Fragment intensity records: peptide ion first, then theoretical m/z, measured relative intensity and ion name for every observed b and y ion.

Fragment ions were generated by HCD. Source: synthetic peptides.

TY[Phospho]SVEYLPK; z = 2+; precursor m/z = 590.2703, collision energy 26
147.113 : 0.060 <y(1)>
244.166 : 1.000 <y(2)>
345.085 : 0.660 <b(2)>
357.250 : 0.140 <y(3)>
432.117 : 0.160 <b(3)>
520.313 : 0.170 <y(4)>
531.185 : 0.100 <b(4)>
649.356 : 0.250 <y(5)>
660.228 : 0.110 <b(5)>
748.424 : 0.130 <y(6)>
823.291 : 0.090 <b(6)>
835.456 : 0.770 <y(7)>
936.375 : 0.070 <b(7)>
1078.486 : 0.140 <y(8)>

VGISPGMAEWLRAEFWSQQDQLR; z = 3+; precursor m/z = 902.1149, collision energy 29
157.097 : 0.087 <b(2)>
175.119 : 0.087 <y(1)>
270.181 : 0.152 <b(3)>
357.213 : 0.217 <b(4)>
416.262 : 0.174 <y(3)>
531.289 : 0.065 <y(4)>
642.328 : 0.043 <b(7)>
659.347 : 0.043 <y(5)>
782.387 : 0.043 <y(12)++>
787.406 : 0.043 <y(6)>
838.929 : 0.065 <y(13)++>
874.438 : 0.174 <y(7)>
931.968 : 0.130 <y(14)++>
996.490 : 0.109 <y(15)++>
1032.008 : 0.196 <y(16)++>
1060.517 : 0.087 <y(8)>
1097.529 : 0.087 <y(17)++>
1126.039 : 0.174 <y(18)++>
1141.571 : 0.022 <b(11)>
1174.566 : 1.000 <y(19)++>
1207.585 : 0.043 <y(9)>
1218.082 : 0.370 <y(20)++>
1274.624 : 0.043 <y(21)++>
1303.134 : 0.065 <y(22)++>

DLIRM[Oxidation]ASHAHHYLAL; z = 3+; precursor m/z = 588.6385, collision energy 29
132.102 : 0.240 <y(1)>
203.139 : 0.280 <y(2)>
229.118 : 0.020 <b(2)>
316.223 : 0.030 <y(3)>
470.737 : 0.050 <b(8)++>
506.256 : 0.040 <b(9)++>
574.785 : 0.290 <b(10)++>
616.345 : 0.020 <y(5)>
643.315 : 1.000 <b(11)++>
711.857 : 0.020 <y(12)++>
724.846 : 0.550 <b(12)++>
753.404 : 0.020 <y(6)>
768.399 : 0.020 <y(13)++>
781.388 : 0.290 <b(13)++>
803.408 : 0.040 <b(7)>
816.907 : 0.200 <b(14)++>
824.441 : 0.020 <y(7)>
940.467 : 0.010 <b(8)>
1011.504 : 0.030 <b(9)>
1148.563 : 0.040 <b(10)>

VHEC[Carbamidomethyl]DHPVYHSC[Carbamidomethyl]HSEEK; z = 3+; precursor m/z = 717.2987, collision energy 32
147.113 : 0.140 <y(1)>
237.135 : 1.000 <b(2)>
276.155 : 0.160 <y(2)>
366.177 : 0.200 <b(3)>
389.650 : 0.080 <b(6)++>
405.198 : 0.050 <y(3)>
438.177 : 0.170 <b(7)++>
487.711 : 0.160 <b(8)++>
492.230 : 0.130 <y(4)>
507.209 : 0.100 <y(8)++>
569.243 : 0.070 <b(9)++>
588.741 : 0.130 <y(9)++>
629.289 : 0.110 <y(5)>
638.275 : 0.060 <y(10)++>
641.235 : 0.180 <b(5)>
686.801 : 0.490 <y(11)++>
755.331 : 0.340 <y(12)++>
761.304 : 0.040 <b(12)++>
778.294 : 0.300 <b(6)>
789.320 : 0.120 <y(6)>
812.844 : 0.080 <y(13)++>
875.346 : 0.070 <b(7)>
876.352 : 0.350 <y(7)>
892.859 : 0.230 <y(14)++>
937.870 : 0.110 <b(15)++>
957.381 : 0.810 <y(15)++>
974.415 : 0.060 <b(8)>
1002.392 : 0.050 <b(16)++>
1013.411 : 0.220 <y(8)>
1025.910 : 0.040 <y(16)++>
1137.478 : 0.070 <b(9)>
1176.474 : 0.250 <y(9)>
1275.542 : 0.040 <y(10)>
1372.595 : 0.220 <y(11)>

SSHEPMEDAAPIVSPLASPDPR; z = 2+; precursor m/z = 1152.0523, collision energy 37
175.119 : 0.120 <y(1)>
272.172 : 1.000 <y(2)>
312.130 : 0.250 <b(3)>
441.173 : 0.170 <b(4)>
538.226 : 0.020 <b(5)>
571.283 : 0.010 <y(5)>
798.309 : 0.010 <b(7)>
852.457 : 0.020 <y(8)>
913.336 : 0.020 <b(8)>
939.489 : 0.030 <y(9)>
984.373 : 0.020 <b(9)>
1038.558 : 0.010 <y(10)>
1055.410 : 0.020 <b(10)>
1248.695 : 0.080 <y(12)>
1319.732 : 0.020 <y(13)>
1390.769 : 0.030 <y(14)>
1862.932 : 0.030 <y(18)>

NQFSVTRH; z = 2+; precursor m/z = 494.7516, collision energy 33
156.077 : 0.640 <y(1)>
243.109 : 0.620 <b(2)>
300.167 : 0.040 <y(5)++>
312.178 : 0.090 <y(2)>
390.177 : 0.110 <b(3)>
413.226 : 0.250 <y(3)>
512.294 : 0.240 <y(4)>
599.326 : 0.760 <y(5)>
746.394 : 1.000 <y(6)>
833.426 : 0.080 <b(7)>

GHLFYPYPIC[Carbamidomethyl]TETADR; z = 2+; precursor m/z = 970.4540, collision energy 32
175.119 : 0.080 <y(1)>
195.088 : 0.550 <b(2)>
308.172 : 0.680 <b(3)>
455.240 : 0.300 <b(4)>
462.231 : 0.040 <y(4)>
531.748 : 0.030 <y(9)++>
618.303 : 0.180 <b(5)>
692.321 : 0.010 <y(6)>
743.338 : 0.010 <y(12)++>
852.352 : 0.040 <y(7)>
878.420 : 0.020 <b(7)>
965.436 : 0.010 <y(8)>
1062.488 : 0.180 <y(9)>
1225.552 : 0.060 <y(10)>
1322.604 : 1.000 <y(11)>
1485.668 : 0.240 <y(12)>
1632.736 : 0.200 <y(13)>
1745.820 : 0.080 <y(14)>